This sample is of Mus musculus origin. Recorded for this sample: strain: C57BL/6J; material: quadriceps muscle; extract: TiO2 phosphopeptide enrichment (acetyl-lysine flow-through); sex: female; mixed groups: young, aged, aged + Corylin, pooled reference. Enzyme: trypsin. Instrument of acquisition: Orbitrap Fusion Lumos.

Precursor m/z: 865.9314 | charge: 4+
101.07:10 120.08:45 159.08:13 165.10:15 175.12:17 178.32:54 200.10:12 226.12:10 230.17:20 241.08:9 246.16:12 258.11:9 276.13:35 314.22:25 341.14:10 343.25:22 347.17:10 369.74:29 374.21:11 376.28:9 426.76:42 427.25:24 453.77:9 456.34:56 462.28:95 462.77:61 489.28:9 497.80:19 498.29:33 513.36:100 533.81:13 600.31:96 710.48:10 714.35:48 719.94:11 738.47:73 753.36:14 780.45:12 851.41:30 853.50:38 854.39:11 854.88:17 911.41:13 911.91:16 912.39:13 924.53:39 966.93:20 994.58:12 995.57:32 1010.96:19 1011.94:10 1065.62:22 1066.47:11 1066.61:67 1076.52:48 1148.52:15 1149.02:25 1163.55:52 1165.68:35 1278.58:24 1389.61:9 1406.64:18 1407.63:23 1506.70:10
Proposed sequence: (+229.16)-LLGPQN(+0.98)AAAVFQAQNSDVQDSPQHNPEQAR - 0.99
PTMs: a TMT 6/10/11-plex tag on the N-terminus and deamidation on N6
Molecular formula: C144[13C]4H231N44[15N]O51
Monoisotopic mass: 3459.6970 Da
Bond coverage: 23 of 29
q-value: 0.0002
Observed mass: 3459.696 Da
Fragment assignments: 101.07 Imm-Q; 120.08 Imm-F; 175.12 y1; 200.10 internal-QA; 226.12 internal-PQ; 230.17 whole tag; 246.16 y2; 258.11 internal-EQ; 276.13 internal-FQ; 341.14 internal-PQN(+0.98); 343.25 b1; 347.17 internal-FQA; 374.21 y3; 456.34 b2; 513.36 b3; 600.31 y5; 710.48 a5; 714.35 y6; 738.47 b5; 753.36 y13^2; 851.41 y7; 853.50 b6; 854.39 y15^2; 854.88 y15^2 isotope; 911.41 y16^2; 911.91 y16^2 isotope; 924.53 b7; 966.93 y17-17^2; 995.57 b8; 1010.96 y18^2; 1066.47 y19-17^2; 1066.61 b9; 1076.52 y9; 1148.52 y20^2; 1149.02 y20^2 isotope; 1163.55 y10; 1165.68 b10; 1278.58 y11; 1389.61 y12-17; 1406.64 y12; 1407.63 y12 isotope